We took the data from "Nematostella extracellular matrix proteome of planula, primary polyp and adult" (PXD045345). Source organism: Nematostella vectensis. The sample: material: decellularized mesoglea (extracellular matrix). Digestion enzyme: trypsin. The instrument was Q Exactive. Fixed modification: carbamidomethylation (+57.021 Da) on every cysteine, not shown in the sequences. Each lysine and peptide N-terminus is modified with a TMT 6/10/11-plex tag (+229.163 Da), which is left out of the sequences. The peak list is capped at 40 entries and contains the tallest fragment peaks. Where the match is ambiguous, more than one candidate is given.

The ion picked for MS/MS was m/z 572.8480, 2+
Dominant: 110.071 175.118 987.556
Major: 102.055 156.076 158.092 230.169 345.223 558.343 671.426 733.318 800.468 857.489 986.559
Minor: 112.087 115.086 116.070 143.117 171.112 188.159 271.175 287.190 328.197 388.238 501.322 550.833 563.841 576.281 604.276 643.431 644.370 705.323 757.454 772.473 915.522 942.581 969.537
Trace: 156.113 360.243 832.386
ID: GTLGLEGLR
P(correct): 99%
Mods: only the fixed ones
Calculated mass: 1143.6815 Da
Bond coverage: 8 of 8
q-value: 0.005
Source protein: Fibrillar collagen NC1 domain-containing protein (NEMVEDRAFT_v1g205652, A7S288)
Position in protein: 952-960
Taxon: Nematostella vectensis
Order not fixed by the main ion series: none
Fragment annotation: 175.118 [y1], 345.223 [y3], 644.370 [y6], 757.454 [y7], 287.190 [b1], 388.238 [b2], 501.322 [b3], 558.343 [b4], 671.426 [b5], 800.468 [b6], 857.489 [b7], 158.092 [y1-17], 271.175 [y2-17], 328.197 [y3-17], 360.243 [a2], 643.431 [a5], 772.473 [a6], 563.841 [precursor-18^2], 143.117 [internal LG-28], 171.112 [internal LG], 102.055 [immonium E], 112.087 [immonium R-17], 230.169 [intact tag]